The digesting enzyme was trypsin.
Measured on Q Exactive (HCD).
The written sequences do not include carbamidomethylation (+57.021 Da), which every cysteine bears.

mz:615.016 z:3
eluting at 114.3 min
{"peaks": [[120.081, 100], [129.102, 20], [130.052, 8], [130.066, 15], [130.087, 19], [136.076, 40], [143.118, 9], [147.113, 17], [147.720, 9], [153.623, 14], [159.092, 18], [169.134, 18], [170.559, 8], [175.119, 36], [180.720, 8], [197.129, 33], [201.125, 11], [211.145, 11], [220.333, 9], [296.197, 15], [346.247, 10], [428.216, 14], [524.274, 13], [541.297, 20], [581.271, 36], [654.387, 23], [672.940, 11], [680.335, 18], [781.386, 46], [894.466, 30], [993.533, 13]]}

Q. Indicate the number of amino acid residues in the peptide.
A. 16 residues.

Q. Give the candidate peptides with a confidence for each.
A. QEGLIIPVVITVYQDR
Confidence: confident
Not ruled out: none

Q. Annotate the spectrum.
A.
  781.386 y6
  136.076 immonium Y
  175.119 y1
  581.271 y4
  197.129 PV internal
  894.466 y7
  654.387 b6
  541.297 b5
  169.134 PV-CO internal
  680.335 y5
  296.197 PVV internal
  428.216 b4
  993.533 y8
  524.274 b5-NH3
  211.145 IP internal
  201.125 TV internal

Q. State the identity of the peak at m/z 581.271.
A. m/z: 581.271 | Ion: y4 | Description: the last 4 residues (YQDR), charge 1+

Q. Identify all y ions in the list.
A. y1, y4, y5, y6, y7 and y8.